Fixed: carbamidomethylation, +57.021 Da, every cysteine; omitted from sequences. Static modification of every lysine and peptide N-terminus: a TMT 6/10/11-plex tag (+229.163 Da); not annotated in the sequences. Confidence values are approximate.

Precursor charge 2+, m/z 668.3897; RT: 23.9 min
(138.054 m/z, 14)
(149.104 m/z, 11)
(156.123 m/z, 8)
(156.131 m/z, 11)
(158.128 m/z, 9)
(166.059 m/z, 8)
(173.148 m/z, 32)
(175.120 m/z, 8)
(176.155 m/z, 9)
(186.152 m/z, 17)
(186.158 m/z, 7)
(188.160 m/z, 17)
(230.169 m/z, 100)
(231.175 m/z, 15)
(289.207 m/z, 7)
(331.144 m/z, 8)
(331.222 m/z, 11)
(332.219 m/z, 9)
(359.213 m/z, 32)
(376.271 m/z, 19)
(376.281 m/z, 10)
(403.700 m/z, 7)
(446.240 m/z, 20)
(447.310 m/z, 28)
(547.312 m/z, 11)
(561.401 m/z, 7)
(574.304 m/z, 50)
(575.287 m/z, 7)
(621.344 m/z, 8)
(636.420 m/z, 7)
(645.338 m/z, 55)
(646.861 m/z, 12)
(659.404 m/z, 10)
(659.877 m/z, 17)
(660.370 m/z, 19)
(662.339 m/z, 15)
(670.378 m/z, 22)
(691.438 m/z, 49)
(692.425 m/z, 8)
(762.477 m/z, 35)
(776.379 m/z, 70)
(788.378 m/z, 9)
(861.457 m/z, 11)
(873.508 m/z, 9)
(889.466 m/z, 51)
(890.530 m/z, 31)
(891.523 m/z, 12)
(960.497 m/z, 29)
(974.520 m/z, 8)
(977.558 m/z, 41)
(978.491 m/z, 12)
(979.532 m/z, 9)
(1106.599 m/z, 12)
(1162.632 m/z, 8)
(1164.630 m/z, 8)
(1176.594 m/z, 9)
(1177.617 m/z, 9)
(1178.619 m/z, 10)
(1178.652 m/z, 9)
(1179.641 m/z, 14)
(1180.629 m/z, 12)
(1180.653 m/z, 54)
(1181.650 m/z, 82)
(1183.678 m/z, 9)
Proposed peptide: ESQAMLAK
How sure: high, 99%
Precursor error: +1.1 ppm | Share of listed intensity explained: 52% | Order taken from the database: none
Identified fragments: y1+ (376.27), y2+ (447.31), y4+ (691.44), y5+ (762.48), y6+ (890.53), y7+ (977.56), b1+ (359.21), b2+ (446.24), b3+ (574.30), b4+ (645.34), b5+ (776.38), b6+ (889.47), b7+ (960.50), y6-NH3+ (873.51), a1+ (331.22), precursor-NH3++ (659.88), int. QAM (331.14), whole tag (230.17), whole tag iso1 (231.18)

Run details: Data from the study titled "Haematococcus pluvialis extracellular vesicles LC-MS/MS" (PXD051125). Experimental condition: organism: Haematococcus pluvialis; material: extracellular vesicles from culture medium; treatment: high light (350 µmol/m2/s) and sodium acetate (45 mM) stress; extract: exosome protein extraction kit, tryptic peptides; method: TMT labelling, HPLC fractionation, LC-MS/MS. Proteolysis: trypsin.